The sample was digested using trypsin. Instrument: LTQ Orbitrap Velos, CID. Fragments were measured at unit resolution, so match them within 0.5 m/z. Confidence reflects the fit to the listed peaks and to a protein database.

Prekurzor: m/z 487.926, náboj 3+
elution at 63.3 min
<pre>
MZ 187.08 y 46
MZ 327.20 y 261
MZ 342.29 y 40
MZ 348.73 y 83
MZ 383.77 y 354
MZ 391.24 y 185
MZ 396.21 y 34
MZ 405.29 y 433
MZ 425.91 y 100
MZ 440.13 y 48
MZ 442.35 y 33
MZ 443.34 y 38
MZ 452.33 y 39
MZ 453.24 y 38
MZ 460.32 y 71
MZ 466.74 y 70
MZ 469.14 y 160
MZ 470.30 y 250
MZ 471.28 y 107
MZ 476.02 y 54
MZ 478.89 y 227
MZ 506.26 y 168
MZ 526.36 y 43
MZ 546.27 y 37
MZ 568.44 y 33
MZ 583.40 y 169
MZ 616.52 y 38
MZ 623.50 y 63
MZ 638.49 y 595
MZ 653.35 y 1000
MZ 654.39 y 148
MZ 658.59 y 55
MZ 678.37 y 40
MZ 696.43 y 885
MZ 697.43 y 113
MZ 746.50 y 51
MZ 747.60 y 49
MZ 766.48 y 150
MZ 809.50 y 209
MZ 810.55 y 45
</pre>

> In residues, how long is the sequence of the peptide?
A total of 13 residues.

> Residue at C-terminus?
It is lysine (K).

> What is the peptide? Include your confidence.
1. VSPELGLIFDPM[+15.9949]K: very strong

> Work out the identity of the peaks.
187.08 is b2+, 327.20 is y5++, 348.73 is b7++, 383.77 is y6++, 391.24 is y3+, 405.29 is b8++, 469.14 is y8++, 478.89 is b9++, 506.26 is y4+, 526.36 is b5+, 583.40 is b6+, 638.49 is y11++, 653.35 is y5+, 654.39 is y5+ M+1, 658.59 is b12++, 696.43 is b7+, 697.43 is b7+ M+1, 766.48 is y6+, 809.50 is b8+, 810.55 is b8+ M+1